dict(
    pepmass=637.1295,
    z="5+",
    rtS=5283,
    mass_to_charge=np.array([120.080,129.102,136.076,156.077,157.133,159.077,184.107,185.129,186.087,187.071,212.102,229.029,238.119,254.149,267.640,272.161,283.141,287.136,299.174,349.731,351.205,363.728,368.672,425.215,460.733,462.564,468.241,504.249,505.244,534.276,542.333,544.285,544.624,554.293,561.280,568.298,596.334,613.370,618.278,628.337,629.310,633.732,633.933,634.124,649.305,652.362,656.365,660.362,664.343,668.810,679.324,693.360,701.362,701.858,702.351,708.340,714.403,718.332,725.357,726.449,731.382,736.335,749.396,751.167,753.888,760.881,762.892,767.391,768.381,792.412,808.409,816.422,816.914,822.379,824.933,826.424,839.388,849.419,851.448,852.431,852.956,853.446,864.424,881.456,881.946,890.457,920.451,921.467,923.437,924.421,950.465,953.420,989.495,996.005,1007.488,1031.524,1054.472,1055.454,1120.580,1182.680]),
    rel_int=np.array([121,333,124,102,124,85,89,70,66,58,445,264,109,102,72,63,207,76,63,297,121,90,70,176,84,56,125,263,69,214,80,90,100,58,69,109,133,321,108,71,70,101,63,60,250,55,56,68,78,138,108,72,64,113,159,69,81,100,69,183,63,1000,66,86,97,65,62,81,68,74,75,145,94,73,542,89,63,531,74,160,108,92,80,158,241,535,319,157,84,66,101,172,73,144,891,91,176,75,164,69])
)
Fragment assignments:
129.102 b2++
156.077 y1+
157.133 AL-CO internal
159.077 SA internal
184.107 PN-CO internal
185.129 AL internal
186.087 NA internal
187.071 AD internal
212.102 PN internal
254.149 ALS-H2O internal
267.640 y4++
272.161 ALS internal
283.141 PNA internal
287.136 TNA internal
363.728 b7++
368.672 y6++
425.215 y7++
460.733 y8++
468.241 y13+++
504.249 y9++
534.276 y4+
542.333 b5+
554.293 PNALSA internal
596.334 b6-NH3+
613.370 b6+
649.305 y5+
664.343 b19+++
701.858 y13++
718.332 y6-H2O+
726.449 b7+
736.335 y6+
816.422 b16-NH3++
824.933 b16++
849.419 y7+
881.456 b17-H2O++
881.946 b17-NH3++
890.457 b17++
920.451 y8+
923.437 y17-NH3++
996.005 b19++
1007.488 y9+
1031.524 b20++
1120.580 y10+
1182.680 b12+
Candidate: KKVADALTNAVAHVDDMPNALSALSDLH(cam)AH [0.60]; or KKVADALTNAVAHVDDMPNALSALSDLHAH(cam) [0.10]
These differ only in where the modification sits.

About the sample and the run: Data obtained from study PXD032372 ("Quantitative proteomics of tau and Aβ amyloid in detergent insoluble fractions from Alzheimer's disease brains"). Sampled organism(s): Homo sapiens. Sarkosyl-insoluble pellets from frontal cortex of Alzheimer's disease brains were analysed by quantitative proteomics to measure amyloid-beta and tau peptides and their modifications. All runs are from AD brains; there is no control group. Proteolysis: Lys-N. Precursors were fragmented using HCD; instrument: Orbitrap Eclipse.